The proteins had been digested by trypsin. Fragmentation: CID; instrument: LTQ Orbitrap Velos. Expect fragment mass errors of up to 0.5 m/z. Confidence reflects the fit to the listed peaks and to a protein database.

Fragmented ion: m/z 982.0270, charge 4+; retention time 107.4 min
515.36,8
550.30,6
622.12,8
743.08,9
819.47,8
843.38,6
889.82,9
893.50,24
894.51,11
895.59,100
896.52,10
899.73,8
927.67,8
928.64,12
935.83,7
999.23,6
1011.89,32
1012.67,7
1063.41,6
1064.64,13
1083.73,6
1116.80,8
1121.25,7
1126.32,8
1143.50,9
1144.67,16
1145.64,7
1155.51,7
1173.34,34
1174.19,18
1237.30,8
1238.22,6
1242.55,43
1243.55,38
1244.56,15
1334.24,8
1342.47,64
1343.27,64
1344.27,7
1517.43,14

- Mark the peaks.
  515.36 is b3, 550.30 is y3, 743.08 is y9(2+), 893.50 is y6, 894.51 is y6+i, 895.59 is y20(3+), 899.73 is y12(2+), 927.67 is b6, 928.64 is y21(3+), 999.23 is y14(2+), 1063.41 is y15(2+), 1064.64 is b17(2+), 1121.25 is b18(2+), 1143.50 is b8, 1144.67 is y16(2+), 1173.34 is y17(2+), 1237.30 is y18(2+), 1242.55 is b9, 1243.55 is b9+i, 1342.47 is y20(2+)

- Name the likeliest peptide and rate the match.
  (tmt)-LTAPSC(nem)SEVPLQGYQQALEASM(ox)K(tmt)PFVSSK(tmt)
Match probability: 99%

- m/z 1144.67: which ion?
  What appears at m/z 1144.67 is y16(2+), namely the last 16 residues (YQQALEASMKPFVSSK), charge 2+.

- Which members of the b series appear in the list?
  b3, b6, b8, b9, b17 and b18.

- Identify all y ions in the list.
  y3, y6, y9, y12, y14, y15, y16, y17, y18, y20 and y21.